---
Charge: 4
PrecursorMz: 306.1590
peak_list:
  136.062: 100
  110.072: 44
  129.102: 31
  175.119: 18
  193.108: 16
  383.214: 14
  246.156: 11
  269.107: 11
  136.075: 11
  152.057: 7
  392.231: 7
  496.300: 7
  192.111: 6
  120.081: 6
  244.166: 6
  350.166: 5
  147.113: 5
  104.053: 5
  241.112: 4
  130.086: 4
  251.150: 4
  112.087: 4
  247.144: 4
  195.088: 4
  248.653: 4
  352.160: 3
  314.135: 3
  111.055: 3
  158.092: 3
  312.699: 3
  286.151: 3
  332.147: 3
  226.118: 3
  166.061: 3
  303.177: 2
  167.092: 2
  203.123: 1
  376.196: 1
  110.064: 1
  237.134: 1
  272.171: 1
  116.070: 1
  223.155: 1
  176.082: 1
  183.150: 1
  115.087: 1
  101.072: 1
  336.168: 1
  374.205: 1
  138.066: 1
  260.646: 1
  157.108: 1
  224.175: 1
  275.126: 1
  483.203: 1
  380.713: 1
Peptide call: HMVDDKIHAR
Match confidence: 0.99
Could also be: none close
Explained intensity: 37%
Bond coverage: 7 of 9
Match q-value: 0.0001
Source protein: DNA-directed RNA polymerase subunit beta (NCU05120, Q7RYF4)
Residues: 1158-1167
Protein's organism: Neurospora crassa
Precursor neutral mass: 1220.607 Da
Ion assignments:
* 175.119 = y1 +R
* 246.156 = y2 +A
* 383.214 = y3 +H
* 192.111 = y3++
* 496.300 = y4 +I
* 248.653 = y4++
* 312.699 = y5++ +K
* 247.144 = y6+++ +D
* 269.107 = b2 +HM
* 483.203 = b4 +VD
* 157.108 = y1-H2O
* 158.092 = y1-NH3
* 350.166 = b3-H2O
* 241.112 = a2
* 104.053 = imm(M)
* 110.072 = imm(H)
* 112.087 = imm(R-NH3)

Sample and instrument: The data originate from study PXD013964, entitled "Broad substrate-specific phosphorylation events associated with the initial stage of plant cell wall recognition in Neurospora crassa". Source species: Neurospora crassa. Sample details: strain: FGSC 2489; genotype: wild type; medium: Vogel's salts, pre-grown on 2% sucrose; treatment: glucomannodextrins; dose: 2 mM; time: 2 minute. Digestion was done with trypsin. Instrument: Q Exactive.